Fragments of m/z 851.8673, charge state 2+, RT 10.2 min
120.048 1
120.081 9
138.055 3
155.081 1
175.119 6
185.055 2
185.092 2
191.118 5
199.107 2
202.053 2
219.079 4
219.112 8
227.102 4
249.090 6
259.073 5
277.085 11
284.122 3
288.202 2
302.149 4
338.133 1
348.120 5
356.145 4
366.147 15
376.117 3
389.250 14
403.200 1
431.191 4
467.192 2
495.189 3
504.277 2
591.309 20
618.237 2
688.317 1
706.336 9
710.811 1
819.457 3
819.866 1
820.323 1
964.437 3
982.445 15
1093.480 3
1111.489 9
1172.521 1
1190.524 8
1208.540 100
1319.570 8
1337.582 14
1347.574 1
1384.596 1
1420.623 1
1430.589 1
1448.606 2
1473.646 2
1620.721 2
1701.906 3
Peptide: FAM(ox)EPEEFDSDTLR
Posterior probability: 99%
Elemental formula: C73H107N17O28S
Calculated monoisotopic mass: 1701.7192 Da
Precursor mass error: +0.5 ppm
Matched intensity: 89%
Bond coverage: 11 of 13
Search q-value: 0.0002
What each peak is: 175.119 = y1+, 288.202 = y2+, 389.250 = y3+, 504.277 = y4+, 591.309 = y5+, 706.336 = y6+, 982.445 = y8+, 1111.489 = y9+, 1208.540 = y10+, 1337.582 = y11+, 219.112 = b2+, 366.147 = b3+, 495.189 = b4+, 964.437 = y8-H2O+, 1093.480 = y9-H2O+, 1190.524 = y10-H2O+, 1319.570 = y11-H2O+, 1420.623 = y12-CH4SO+, 302.149 = b3-CH4SO+, 431.191 = b4-CH4SO+, 191.118 = a2+, 467.192 = a4+, 819.866 = precursor-CH4SO++, 199.107 = int. EP-CO, 219.079 = int. AM(ox), 227.102 = int. EP, 249.090 = int. M(ox)E-CO, 259.073 = int. M(ox)E-H2O, 277.085 = int. M(ox)E, 338.133 = int. EPE-H2O, 348.120 = int. AM(ox)E, 356.145 = int. EPE, 618.237 = int. PEEFD, 120.081 = immonium F

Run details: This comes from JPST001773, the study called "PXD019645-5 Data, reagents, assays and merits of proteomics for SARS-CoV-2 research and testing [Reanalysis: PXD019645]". Proteolysis was carried out with trypsin. Recorded on Orbitrap Fusion Lumos.